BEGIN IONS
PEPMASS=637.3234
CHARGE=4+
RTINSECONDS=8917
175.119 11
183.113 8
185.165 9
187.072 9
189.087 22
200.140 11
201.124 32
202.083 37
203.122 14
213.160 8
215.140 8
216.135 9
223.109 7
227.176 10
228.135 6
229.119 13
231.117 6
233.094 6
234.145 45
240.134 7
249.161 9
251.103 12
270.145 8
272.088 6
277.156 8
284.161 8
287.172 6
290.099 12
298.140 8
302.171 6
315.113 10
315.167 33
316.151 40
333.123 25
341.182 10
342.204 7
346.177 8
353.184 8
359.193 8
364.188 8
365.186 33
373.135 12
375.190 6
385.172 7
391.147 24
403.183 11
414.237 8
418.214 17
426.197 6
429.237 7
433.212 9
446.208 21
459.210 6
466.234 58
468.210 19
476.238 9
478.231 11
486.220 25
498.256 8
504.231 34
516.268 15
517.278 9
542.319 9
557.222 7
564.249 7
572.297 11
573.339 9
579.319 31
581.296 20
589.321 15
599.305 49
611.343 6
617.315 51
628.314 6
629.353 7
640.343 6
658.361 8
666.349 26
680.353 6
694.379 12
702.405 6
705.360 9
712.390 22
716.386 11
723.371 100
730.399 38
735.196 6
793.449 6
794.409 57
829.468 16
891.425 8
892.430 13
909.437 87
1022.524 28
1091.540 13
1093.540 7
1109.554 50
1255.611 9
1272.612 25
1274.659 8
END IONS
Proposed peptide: TSSDLLLVMSNLYSLDAGSLTMSK
Chance of being right: 99%
Molecular formula: C109H184N26O39S2
Share of listed intensity explained: 82%
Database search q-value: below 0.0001
Protein: UTP--glucose-1-phosphate uridylyltransferase (LOC127355046, A0A8C4E224)
Location: 398-421
Explained peaks: [(183.11, "int SL-H2O"), (185.17, "int LV-CO"), (187.07, "int DA"), (189.09, "b2+"), (200.14, "int NL-CO"), (201.12, "int SL"), (202.08, "int SN"), (203.12, "int VM-CO"), (213.16, "int LV"), (215.14, "int LT"), (216.14, "y2-H2O+"), (223.11, "int YS-CO"), (227.18, "int LL"), (228.14, "int NL"), (229.12, "int DL"), (231.12, "int VM"), (233.09, "int TM"), (234.15, "y2+"), (249.16, "int LY-CO"), (251.10, "int YS"), (272.09, "int SSD-H2O"), (277.16, "int LY"), (284.16, "int SLT-H2O"), (290.10, "int SSD"), (298.14, "int SDL-H2O"), (302.17, "int SLT"), (315.11, "int MSN-H2O"), (315.17, "int SNL"), (316.15, "int SDL"), (333.12, "int MSN"), (342.20, "int DLL"), (346.18, "int LYS-H2O"), (353.18, "y7-H2O++"), (359.19, "int GSLT"), (364.19, "int LYS"), (365.19, "y3+"), (373.14, "b4-H2O+"), (391.15, "b4+"), (403.18, "int SSDL"), (429.24, "int SDLL"), (433.21, "int SLTM"), (446.21, "int MSNL"), (466.23, "y4+"), (476.24, "a5+"), (478.23, "int SNLY"), (486.22, "b5-H2O+"), (504.23, "b5+"), (579.32, "y5+"), (589.32, "a6+"), (599.31, "b6-H2O+"), (617.32, "b6+"), (666.35, "y6+"), (702.41, "a7+"), (705.36, "y7-H2O+"), (712.39, "b7-H2O+"), (723.37, "y7+"), (730.40, "b7+"), (794.41, "y8+"), (829.47, "b8+"), (891.43, "y9-H2O+"), (909.44, "y9+"), (1022.52, "y10+"), (1091.54, "y11-H2O+"), (1109.55, "y11+"), (1272.61, "y12+"), (1274.66, "b12+")]

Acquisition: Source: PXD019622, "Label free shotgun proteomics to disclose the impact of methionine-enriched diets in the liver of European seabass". The material is from Dicentrarchus labrax. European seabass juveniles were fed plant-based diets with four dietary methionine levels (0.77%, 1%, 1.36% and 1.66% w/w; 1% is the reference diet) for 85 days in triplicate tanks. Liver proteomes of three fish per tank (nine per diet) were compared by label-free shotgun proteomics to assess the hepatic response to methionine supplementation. Sample conditions: material: liver; time: 85 days of feeding. Digestion protease: trypsin. The mass spectrometer was Q Exactive.